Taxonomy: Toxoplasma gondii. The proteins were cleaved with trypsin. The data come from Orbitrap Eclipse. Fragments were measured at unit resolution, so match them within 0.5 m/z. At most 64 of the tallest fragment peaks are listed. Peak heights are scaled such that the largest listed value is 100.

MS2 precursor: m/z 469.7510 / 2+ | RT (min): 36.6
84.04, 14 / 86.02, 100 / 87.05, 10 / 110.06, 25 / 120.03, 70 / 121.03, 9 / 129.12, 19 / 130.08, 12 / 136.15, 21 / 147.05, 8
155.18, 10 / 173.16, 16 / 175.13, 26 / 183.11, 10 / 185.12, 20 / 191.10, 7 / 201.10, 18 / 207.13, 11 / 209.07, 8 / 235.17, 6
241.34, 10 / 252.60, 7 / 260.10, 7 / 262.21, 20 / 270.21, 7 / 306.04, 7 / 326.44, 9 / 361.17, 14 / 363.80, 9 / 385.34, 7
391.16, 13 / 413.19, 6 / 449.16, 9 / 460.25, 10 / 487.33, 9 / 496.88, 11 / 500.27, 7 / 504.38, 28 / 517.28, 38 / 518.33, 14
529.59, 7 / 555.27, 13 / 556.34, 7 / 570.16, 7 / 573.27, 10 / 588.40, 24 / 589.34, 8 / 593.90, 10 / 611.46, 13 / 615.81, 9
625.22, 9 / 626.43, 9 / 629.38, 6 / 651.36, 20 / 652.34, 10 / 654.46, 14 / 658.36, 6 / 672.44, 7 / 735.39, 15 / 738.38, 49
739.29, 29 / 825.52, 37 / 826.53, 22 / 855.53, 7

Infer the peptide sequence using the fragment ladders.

Precursor at m/z 469.7510 and 2+, hence neutral mass 937.487 Da.

Reading from the C-terminal end, the y series starts at water plus a proton (19.018):
y1 175.13: +156.11 = R
y2 262.21: +87.08 = S
y3 391.16: +128.95 = E
y4 504.38: +113.22 = L/I
y5 651.36: +146.98 = F
y6 738.38: +87.02 = S
y7 825.52: +87.14 = S
Taking the last y ion from MH+ leaves 112.97 = L/I

Peptide match LSSFLESR; calc. mass 937.487 Da. Telling L from I takes more than these masses.

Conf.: 99%
Fragment ions: 175.13 y1 +R, 262.21 y2 +S, 391.16 y3 +E, 504.38 y4 +L, 252.60 y4^2+, 651.36 y5 +F, 738.38 y6 +S, 825.52 y7 +S, 413.19 y7^2+, 201.10 b2 +LS, 183.11 b2-18, 270.21 b3-18, 173.16 a2, 260.10 a3, 120.03 F immonium, 652.34 y5 M+1, 739.29 y6 M+1, 826.53 y7 M+1